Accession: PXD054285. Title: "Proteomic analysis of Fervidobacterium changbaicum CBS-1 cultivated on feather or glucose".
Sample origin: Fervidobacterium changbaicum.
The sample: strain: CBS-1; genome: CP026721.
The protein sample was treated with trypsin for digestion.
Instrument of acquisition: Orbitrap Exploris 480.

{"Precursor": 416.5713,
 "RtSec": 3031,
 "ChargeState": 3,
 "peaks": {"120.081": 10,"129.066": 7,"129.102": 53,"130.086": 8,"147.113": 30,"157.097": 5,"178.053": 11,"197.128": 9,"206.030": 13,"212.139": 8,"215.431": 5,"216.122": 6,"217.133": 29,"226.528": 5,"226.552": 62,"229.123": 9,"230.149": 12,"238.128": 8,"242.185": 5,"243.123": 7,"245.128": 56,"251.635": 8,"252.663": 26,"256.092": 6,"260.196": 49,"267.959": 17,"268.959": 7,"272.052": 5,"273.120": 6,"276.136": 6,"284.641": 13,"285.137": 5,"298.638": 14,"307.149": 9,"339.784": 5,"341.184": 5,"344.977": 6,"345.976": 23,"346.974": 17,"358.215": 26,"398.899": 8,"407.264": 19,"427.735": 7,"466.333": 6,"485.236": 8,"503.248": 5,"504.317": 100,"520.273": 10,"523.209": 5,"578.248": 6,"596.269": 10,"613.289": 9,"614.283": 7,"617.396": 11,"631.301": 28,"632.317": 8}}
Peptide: TKDGTQLPFLK (confidence 0.99)
Mods: none
Mass error: -0.1 ppm
Intensity explained: 57%
Protein match: Peptide ABC transporter substrate-binding protein (CBS1_06675, A0ABX5QSF3)
Residues: 238-248
Species: Fervidobacterium changbaicum
Residues whose order the peaks leave open: T1-K2, D3-T5
Peak identities: 504.317 [y(4)] | 245.128 [internal-PF] | 129.102 [y(1)-18] | 260.196 [y(2)] | 147.113 [y(1)] | 217.133 [internal-PF-28] | 631.301 [b(6)] | 252.663 [y(4)^2+] | 407.264 [y(3)] | 230.149 [b(2)] | 617.396 [y(5)] | 120.081 [immonium F] | 613.289 [b(6)-18] | 307.149 [b(6)-18^2+] | 130.086 [y(1)-17] | 485.236 [b(5)-18] | 212.139 [b(2)-18] | 243.123 [b(5)-18^2+] | 614.283 [b(6)-17] | 242.185 [y(2)-18] | 503.248 [b(5)]